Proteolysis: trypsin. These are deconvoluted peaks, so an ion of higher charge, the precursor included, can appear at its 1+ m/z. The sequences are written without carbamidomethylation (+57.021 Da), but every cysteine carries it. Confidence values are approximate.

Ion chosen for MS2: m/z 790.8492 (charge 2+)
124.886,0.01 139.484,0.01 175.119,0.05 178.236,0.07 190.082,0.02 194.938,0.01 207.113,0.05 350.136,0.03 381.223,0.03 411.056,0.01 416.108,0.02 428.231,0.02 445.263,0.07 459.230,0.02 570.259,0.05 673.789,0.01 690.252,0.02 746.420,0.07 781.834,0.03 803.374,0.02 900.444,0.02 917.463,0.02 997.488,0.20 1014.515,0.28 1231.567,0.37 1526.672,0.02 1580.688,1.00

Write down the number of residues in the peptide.
It contains 13 residues.

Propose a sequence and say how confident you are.
1. AYDGCPPPYDNRR	almost certain, 99%

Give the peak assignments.
y1 at 175.119 | a2 at 207.113 | b3 at 350.136 | y3-NH3 at 428.231 | y3 at 445.263 | y7++ at 459.230 | int. PPPYD at 570.259 | y11++ at 673.789 | parent-H2O++ at 781.834 | y6-NH3 at 803.374 | y7-NH3 at 900.444 | y7 at 917.463 | y8-NH3 at 997.488 | y8 at 1014.515 | y10 at 1231.567 | parent at 1580.688

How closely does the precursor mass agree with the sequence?
The theoretical m/z is 790.8492, which gives an error of 0.0 ppm.

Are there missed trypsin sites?
1 altogether: after R12.